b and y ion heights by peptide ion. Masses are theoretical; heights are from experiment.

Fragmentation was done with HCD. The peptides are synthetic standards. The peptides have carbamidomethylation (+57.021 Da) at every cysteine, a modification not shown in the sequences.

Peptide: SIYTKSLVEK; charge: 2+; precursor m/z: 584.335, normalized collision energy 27
147.113 12 y1
201.123 31 b2
276.155 12 y2
364.187 8 b3
465.234 4 b4
484.277 100 y8^2+
540.819 8 y9^2+
575.340 35 y5
703.435 15 y6
804.483 31 y7
967.546 58 y8

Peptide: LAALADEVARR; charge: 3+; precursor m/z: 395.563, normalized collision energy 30
175.119 1 y1
185.128 25 b2
251.166 5 y4^2+
256.166 7 b3
315.688 22 y5^2+
373.201 2 y6^2+
408.720 12 y7^2+
465.262 20 y8^2+
500.780 100 y9^2+
536.299 90 y10^2+
745.395 1 y6
816.432 2 y7

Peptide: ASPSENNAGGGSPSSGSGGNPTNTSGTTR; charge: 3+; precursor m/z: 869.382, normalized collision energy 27
159.076 2 b2
175.119 2 y1
276.167 4 y2
343.161 1 b4
377.214 1 y3
434.236 10 y4
467.733 64 y9^2+
472.204 3 b5
521.268 15 y5
524.755 6 y10^2+
586.247 3 b6
622.315 17 y6
625.292 3 y13^2+
653.803 4 y14^2+
697.319 4 y15^2+
700.290 6 b7
736.358 17 y7
771.327 14 b8
789.361 41 y17^2+
828.348 7 b9
832.877 5 y18^2+
837.406 10 y8
861.388 2 y19^2+
885.370 5 b10
889.899 2 y20^2+
918.409 11 y21^2+
934.459 100 y9
942.391 4 b11
953.928 4 y22^2+
1010.949 1 y23^2+
1029.423 16 b12
1048.502 9 y10
1067.971 2 y24^2+
1105.523 6 y11
1162.545 10 y12
1213.508 3 b14
1249.577 4 y13
1300.540 2 b15
1306.598 7 y14
1357.562 1 b16
1393.630 3 y15
1444.594 2 b17
1558.636 2 b19
1577.715 1 y17
1672.679 4 b20

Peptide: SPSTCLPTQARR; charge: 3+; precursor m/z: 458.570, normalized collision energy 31
175.119 8 y1
185.092 16 b2
272.124 2 b3
364.712 15 y6^2+
421.254 10 y7^2+
501.269 24 y8^2+
551.793 34 y9^2+
595.309 100 y10^2+
600.296 6 b11^2+
643.835 9 y11^2+
728.416 4 y6

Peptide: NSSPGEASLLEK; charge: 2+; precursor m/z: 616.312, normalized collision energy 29
147.113 4 y1
202.082 45 b2
276.155 4 y2
289.114 9 b3
389.239 3 y3
472.258 62 y9^2+
502.324 3 y4
515.774 14 y10^2+
589.356 6 y5
660.393 13 y6
789.435 7 y7
846.457 20 y8
943.509 100 y9
1030.542 18 y10
1117.573 2 y11

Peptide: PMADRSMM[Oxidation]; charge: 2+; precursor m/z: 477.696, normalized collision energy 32
166.053 18 y1
229.101 20 b2
297.094 2 y2
300.138 4 b3
329.652 3 b6^2+
395.173 4 b7^2+
415.165 2 b4
429.169 1 y7^2+
540.227 8 y4
571.266 2 b5
655.254 14 y5
658.298 3 b6
726.291 100 y6
789.338 6 b7
857.331 88 y7

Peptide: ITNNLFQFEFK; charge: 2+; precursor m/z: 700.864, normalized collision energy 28
147.113 10 y1
215.139 31 b2
294.181 25 y2
329.182 4 b3
423.224 13 y3
443.225 23 b4
556.309 15 b5
570.292 27 y4
593.798 10 y9^2+
644.322 9 y10^2+
698.351 28 y5
703.377 2 b6
831.436 2 b7
845.419 100 y6
958.503 30 y7
1072.546 27 y8
1107.547 1 b9
1186.589 52 y9
1254.615 1 b10
1287.637 23 y10

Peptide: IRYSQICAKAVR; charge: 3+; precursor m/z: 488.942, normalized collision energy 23
175.119 24 y1
237.163 10 y4^2+
270.192 9 b2
272.682 18 y5^2+
274.187 10 y2
324.677 26 b5^2+
345.224 47 y3
352.697 43 y6^2+
381.219 24 b6^2+
409.239 32 y7^2+
461.234 20 b7^2+
473.319 57 y4
516.785 8 y9^2+
544.357 100 y5
560.800 9 b9^2+
596.319 6 b10^2+
598.316 42 y10^2+
645.853 24 b11^2+
648.346 98 b5
704.387 90 y6
761.430 55 b6
921.461 10 b7
992.498 19 b8

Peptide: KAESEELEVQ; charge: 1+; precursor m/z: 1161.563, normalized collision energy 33
147.076 8 y1
200.139 5 b2
246.145 6 y2
329.182 22 b3
416.214 9 b4
545.257 25 b5
674.299 49 b6
787.383 57 b7
916.426 100 b8
1015.494 70 b9

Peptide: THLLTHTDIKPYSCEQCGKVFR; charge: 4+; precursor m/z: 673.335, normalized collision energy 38
175.119 34 y1
239.114 100 b2
322.187 14 y2
352.198 39 b3
421.256 15 y3
460.235 15 b8^2+
465.282 13 b4
553.597 5 y13^3+
566.330 7 b5
592.271 8 y9^2+
606.372 29 y5
629.351 7 b11^2+
635.787 17 y10^2+
717.319 11 y11^2+
765.845 33 y12^2+
766.403 41 y6
894.461 24 y7
919.463 14 b8
1023.504 13 y8
1032.547 12 b9
1183.535 13 y9
1270.567 28 y10
1433.630 7 y11
1530.683 24 y12

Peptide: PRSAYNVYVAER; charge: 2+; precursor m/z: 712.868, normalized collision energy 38
175.119 100 y1
254.161 33 b2
304.162 6 y2
341.193 3 b3
345.172 11 b6^2+
375.199 13 y3
394.706 12 b7^2+
412.230 3 b4
474.267 14 y4
476.238 3 b8^2+
575.294 3 b5
637.330 23 y5
664.341 12 y11^2+
689.337 38 b6
736.399 11 y6
788.405 42 b7
850.442 24 y7
951.468 36 b8
1013.505 23 y8
1050.537 8 b9
1084.542 23 y9
1121.574 7 b10
1171.574 71 y10
1250.616 18 b11

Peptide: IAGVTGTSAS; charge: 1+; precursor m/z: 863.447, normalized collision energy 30
177.087 11 y2
185.128 33 b2
242.150 92 b3
264.119 16 y3
341.218 52 b4
365.167 10 y4
422.188 10 y5
442.266 36 b5
499.287 19 b6
523.236 100 y6
600.335 26 b7
679.326 12 y8
687.367 16 b8
750.363 10 y9
758.404 19 b9

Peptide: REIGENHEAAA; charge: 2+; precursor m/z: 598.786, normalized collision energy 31
161.092 3 y2
286.151 1 b2
399.235 1 b3
418.704 48 b7^2+
483.225 100 b8^2+
498.231 1 y5
518.744 71 b9^2+
554.263 25 b10^2+
585.299 10 b5
612.274 1 y6
699.342 36 b6
836.401 11 b7
965.444 3 b8

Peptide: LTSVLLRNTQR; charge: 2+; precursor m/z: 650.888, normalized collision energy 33
175.119 100 y1
215.139 36 b2
302.171 8 b3
303.178 10 y2
401.239 14 b4
404.225 7 y3
450.772 4 y7^2+
500.307 7 y8^2+
518.268 26 y4
543.823 13 y9^2+
594.346 12 y10^2+
674.369 3 y5
783.509 11 b7
787.453 5 y6
897.552 3 b8
900.537 3 y7
998.599 8 b9
999.606 3 y8
1126.658 37 b10